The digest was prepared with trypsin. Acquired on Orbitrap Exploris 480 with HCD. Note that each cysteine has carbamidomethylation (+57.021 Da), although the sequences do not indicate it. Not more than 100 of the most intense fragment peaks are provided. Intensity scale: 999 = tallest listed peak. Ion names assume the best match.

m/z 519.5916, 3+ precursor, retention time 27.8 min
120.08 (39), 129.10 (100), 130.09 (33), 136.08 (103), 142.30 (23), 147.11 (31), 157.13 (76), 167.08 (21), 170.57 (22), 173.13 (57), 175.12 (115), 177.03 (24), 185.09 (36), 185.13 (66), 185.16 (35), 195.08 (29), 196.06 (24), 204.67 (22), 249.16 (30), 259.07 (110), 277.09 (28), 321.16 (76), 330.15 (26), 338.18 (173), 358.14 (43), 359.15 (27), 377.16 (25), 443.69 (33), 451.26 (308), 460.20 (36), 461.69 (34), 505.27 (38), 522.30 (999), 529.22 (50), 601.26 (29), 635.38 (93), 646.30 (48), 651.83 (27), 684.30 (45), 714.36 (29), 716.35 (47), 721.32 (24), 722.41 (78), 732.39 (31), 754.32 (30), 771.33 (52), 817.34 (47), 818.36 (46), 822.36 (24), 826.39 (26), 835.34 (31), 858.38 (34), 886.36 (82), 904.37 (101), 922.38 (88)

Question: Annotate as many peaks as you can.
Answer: 522.30 y(4) | 451.26 y(3) | 338.18 y(2) | 175.12 y(1) | 259.07 b(2)-H2O | 136.08 imm. Y | 904.37 b(8)-H2O | 635.38 y(5) | 922.38 b(8) | 722.41 y(6) | 321.16 y(2)-NH3 | 157.13 internal IA-CO | 185.13 internal IA | 817.34 b(7)-H2O | 358.14 b(3)-H2O | 505.27 y(4)-NH3 | 460.20 internal KDTD | 858.38 b(8)-CH4SO | 461.69 b(8)²⁺ | 835.34 b(7) | 601.26 b(5)-H2O | 714.36 y(12)²⁺ | 277.09 b(2)

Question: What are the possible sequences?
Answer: EM[+15.9949]VKDTDSIALYR
Confidence in the match: 0.99
Lower-ranked matches: none close

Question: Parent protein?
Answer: Importin N-terminal domain-containing protein (xpo-1, Q23089), residues 453 to 465.

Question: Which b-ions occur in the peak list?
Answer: b2, b7 and b8.

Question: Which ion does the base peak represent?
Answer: What appears at m/z 522.30 is y(4), namely the last 4 residues (ALYR), charge 1+.

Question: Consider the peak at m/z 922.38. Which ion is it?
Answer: The annotation at m/z 922.38 is b(8), which stands for the first 8 residues (EMVKDTDS), charge 1+.